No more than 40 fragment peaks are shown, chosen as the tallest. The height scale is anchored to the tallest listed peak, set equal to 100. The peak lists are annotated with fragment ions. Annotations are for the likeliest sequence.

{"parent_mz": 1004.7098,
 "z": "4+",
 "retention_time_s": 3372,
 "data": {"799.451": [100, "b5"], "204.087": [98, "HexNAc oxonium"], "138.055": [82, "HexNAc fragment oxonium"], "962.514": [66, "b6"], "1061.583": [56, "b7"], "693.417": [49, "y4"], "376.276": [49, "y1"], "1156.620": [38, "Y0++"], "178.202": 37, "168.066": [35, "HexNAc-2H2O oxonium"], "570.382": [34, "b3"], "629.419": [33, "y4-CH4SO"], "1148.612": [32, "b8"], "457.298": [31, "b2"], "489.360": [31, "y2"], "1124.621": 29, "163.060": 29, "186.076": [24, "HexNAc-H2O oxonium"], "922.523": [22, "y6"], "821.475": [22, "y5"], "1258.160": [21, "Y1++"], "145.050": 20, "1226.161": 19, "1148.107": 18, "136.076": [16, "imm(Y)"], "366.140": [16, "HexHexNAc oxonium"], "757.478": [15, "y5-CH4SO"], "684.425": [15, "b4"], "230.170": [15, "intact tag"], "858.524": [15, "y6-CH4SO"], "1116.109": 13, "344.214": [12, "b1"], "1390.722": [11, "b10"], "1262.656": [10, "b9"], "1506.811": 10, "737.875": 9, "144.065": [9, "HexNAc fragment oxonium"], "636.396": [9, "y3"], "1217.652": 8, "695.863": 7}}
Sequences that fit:
1. [+229.1629]-NLINDYVSN[+1702.5813]QTQGM[+15.9949]IK[+229.1629] isolated at M+1 [90%]
Modified residues: a TMT 6/10/11-plex tag on the N-terminus, an N-glycan of composition HexNAc2Hex8 on N9, oxidation on M14 and a TMT 6/10/11-plex tag on K16
Formula: C158[13C]8H274N26[15N]2O82S
Theoretical neutral mass: 4013.8061 Da
Backbone bonds with an ion: 15 of 15
Protein match: Serine protease inhibitor A3K (Serpina3k, P07759)
Position in protein: 177-192
Measured neutral mass: 4014.810 Da (M+1 peak)
Order taken from the database: none

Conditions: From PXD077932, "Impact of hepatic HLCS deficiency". Sample source (organism): Mus musculus. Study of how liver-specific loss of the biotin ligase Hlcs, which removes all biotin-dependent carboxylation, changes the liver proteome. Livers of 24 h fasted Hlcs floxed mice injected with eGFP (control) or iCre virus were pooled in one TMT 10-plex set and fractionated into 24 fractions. Conditions of this sample: run type: fraction series; material: liver; genotype: Hlcs floxed; time: 24 h fasted; tmt mix: eGFP-injected control and iCre-injected Hlcs liver knockout; fraction: 6. Cleaved with trypsin. MS instrument: Orbitrap Fusion Lumos | fragmentation: HCD.